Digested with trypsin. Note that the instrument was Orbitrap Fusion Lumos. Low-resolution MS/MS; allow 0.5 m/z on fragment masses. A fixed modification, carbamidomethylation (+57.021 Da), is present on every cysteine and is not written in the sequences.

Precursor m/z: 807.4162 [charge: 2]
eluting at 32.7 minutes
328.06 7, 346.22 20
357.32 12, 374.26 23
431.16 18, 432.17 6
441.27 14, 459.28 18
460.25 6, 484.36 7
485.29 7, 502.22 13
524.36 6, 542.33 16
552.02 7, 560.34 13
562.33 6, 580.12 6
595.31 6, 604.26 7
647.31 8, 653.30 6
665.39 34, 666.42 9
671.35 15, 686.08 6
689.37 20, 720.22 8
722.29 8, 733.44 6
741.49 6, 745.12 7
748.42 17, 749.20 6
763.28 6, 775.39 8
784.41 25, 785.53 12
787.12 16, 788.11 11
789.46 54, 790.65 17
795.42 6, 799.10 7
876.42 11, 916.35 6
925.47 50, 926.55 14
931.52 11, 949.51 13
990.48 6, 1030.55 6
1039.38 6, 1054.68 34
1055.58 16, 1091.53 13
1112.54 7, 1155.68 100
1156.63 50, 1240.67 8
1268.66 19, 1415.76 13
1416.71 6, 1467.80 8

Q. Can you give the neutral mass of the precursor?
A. Evaluating 2 × (m/z − 1.00728) gives 1612.818 Da.

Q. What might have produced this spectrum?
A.
- TPFLTELM(+15.99)YQNLK	confident

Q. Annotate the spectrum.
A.
ion	m/z
y3	374.26
y4	502.22
y5	665.39
y7	925.47
y8	1054.68
y9	1155.68
y10	1268.66
y11	1415.76
b3	346.22
b4	459.28
b5	560.34
b6	689.37
b8	949.51
b9	1112.54
b10	1240.67
b12	1467.80
y3-17	357.32
y4-18	484.36
y4-17	485.29
y5-18	647.31
y6-17	795.42
b3-18	328.06
b4-18	441.27
b5-18	542.33
b6-18	671.35
b7-18	784.41
b8-18	931.52
b4 isotope	460.25
y5 isotope	666.42
b7-18 isotope	785.53
y7 isotope	926.55
y8 isotope	1055.58
y9 isotope	1156.63
y11 isotope	1416.71

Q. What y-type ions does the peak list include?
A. y3, y4, y5, y7, y8, y9, y10 and y11.

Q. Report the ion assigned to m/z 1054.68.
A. m/z 1054.68 is identified as y8, representing the last 8 residues (ELMYQNLK), charge 1+.

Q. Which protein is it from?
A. Isoleucine--tRNA ligase, cytoplasmic (IARS1, P41252), residues 773 to 785.

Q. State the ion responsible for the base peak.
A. Identity of m/z 1155.68: y9 - the last 9 residues (TELMYQNLK), charge 1+.